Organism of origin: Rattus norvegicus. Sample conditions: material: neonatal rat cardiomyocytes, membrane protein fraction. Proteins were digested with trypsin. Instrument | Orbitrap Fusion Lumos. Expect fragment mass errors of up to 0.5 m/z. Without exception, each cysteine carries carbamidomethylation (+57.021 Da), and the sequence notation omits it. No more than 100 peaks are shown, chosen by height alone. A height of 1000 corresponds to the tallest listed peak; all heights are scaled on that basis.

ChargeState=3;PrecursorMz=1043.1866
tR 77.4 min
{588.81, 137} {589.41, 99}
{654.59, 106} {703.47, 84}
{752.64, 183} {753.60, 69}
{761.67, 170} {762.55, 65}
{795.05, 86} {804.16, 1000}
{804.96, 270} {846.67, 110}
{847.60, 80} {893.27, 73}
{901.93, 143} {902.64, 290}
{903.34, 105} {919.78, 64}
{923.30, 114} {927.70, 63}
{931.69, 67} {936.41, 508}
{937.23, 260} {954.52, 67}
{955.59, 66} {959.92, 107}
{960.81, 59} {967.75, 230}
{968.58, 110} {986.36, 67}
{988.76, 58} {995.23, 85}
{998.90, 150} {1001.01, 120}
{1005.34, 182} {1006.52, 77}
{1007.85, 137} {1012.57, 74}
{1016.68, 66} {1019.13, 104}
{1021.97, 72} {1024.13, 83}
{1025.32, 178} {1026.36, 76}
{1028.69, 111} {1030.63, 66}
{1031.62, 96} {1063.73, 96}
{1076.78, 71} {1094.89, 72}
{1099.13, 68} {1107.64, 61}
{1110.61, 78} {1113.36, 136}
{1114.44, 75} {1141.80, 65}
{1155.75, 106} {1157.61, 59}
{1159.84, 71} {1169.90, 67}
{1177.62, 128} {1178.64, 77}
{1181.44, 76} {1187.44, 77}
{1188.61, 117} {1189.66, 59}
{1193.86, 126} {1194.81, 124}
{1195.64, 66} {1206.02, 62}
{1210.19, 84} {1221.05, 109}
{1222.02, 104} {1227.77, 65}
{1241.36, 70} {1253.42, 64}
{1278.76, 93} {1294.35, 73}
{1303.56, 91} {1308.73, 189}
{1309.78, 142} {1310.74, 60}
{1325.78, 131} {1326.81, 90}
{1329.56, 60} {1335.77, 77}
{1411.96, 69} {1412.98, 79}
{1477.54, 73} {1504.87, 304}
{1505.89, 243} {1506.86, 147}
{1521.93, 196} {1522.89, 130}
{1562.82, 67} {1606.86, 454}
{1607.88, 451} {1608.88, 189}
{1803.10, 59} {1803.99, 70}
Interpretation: QPLRESGPTLDMPVPSSFNDITQEAELR
Match probability: 90%
Modifications: none
Molecular formula: C134H215N37O47S
Calculated monoisotopic mass: 3126.5292 Da
Explained intensity: 33%
Precursor neutral mass: 3126.538 Da
Peaks accounted for: y7 846.67, y10 1188.61, y11 1335.77, y14 1606.86, y14(2+) 804.16, y16 1803.10, y16(2+) 901.93, y17(2+) 967.75, y18(2+) 1025.32, b12 1325.78, b14 1521.93, b14(2+) 761.67, b21(2+) 1141.80, b27(2+) 1477.54, b11-NH3 1177.62, b14-H2O(2+) 752.64, b11-NH3 M+1 1178.64, y10 M+1 1189.66, b12 M+1 1326.81, b14 M+1 1522.89, y14 M+1 1607.88, y16 M+1 1803.99